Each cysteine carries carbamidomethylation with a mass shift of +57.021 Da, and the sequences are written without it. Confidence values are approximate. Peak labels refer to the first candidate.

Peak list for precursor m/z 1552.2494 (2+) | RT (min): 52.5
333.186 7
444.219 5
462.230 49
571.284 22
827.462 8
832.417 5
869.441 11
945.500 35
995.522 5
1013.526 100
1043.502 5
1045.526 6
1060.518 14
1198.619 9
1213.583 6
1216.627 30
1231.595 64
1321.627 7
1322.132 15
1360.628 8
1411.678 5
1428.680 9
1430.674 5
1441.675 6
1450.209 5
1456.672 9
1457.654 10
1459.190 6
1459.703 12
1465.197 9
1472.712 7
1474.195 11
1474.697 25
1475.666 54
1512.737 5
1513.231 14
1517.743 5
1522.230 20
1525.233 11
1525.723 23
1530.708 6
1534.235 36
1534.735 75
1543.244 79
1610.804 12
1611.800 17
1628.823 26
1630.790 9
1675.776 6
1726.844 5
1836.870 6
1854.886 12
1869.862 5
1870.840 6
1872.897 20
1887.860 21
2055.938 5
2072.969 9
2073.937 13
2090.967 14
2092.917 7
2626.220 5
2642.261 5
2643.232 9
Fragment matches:
ion	m/z
y3	333.19
y4-H2O	444.22
y4	462.23
b5	571.28
y8	832.42
y9	945.50
b9-H2O	995.52
b9	1013.53
y10-NH3	1043.50
y10	1060.52
y11-H2O	1198.62
b10-H2O	1213.58
y11	1216.63
b10	1231.60
b23++	1321.63
b23++ 13C	1322.13
b11	1360.63
y13-NH3	1411.68
y25-H2O++	1450.21
b26-NH3++	1456.67
b12-H2O	1457.65
b26++	1465.20
b12	1475.67
parent-H2O++	1543.24
y15-H2O	1610.80
y15-NH3	1611.80
y15	1628.82
b14	1675.78
y16-NH3	1726.84
y17-H2O	1854.89
b16-H2O	1869.86
b16-NH3	1870.84
y17	1872.90
b16	1887.86
y18-H2O	2072.97
y18-NH3	2073.94
y18	2090.97
b23	2642.26
Likeliest peptide: GELRDTILDW(+31.99)EDSLPDRDLALADEASR
ID confidence: 0.90
Formula: C130H207N37O51
Theoretical neutral mass: 3102.4742 Da
Precursor error: +3.2 ppm
Share of listed intensity explained: 68%
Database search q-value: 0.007
Protein's organism: Homo sapiens
Stretches of unproven order: G1-D5, T6-D9, S13-L14, P15-D16, A20-D23, A25-S26

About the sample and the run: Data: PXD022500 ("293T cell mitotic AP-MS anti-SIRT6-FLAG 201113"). Species sampled: Homo sapiens. Experimental condition: strain: HEK293T; material: cells; treatment: paclitaxel (mitotic arrest); time: mitosis; medium: DMEM with 10% fetal bovine serum; extract: anti-FLAG immunoprecipitation, in-gel digest. Proteins were proteolysed with trypsin. These are HCD spectra acquired on Q Exactive HF.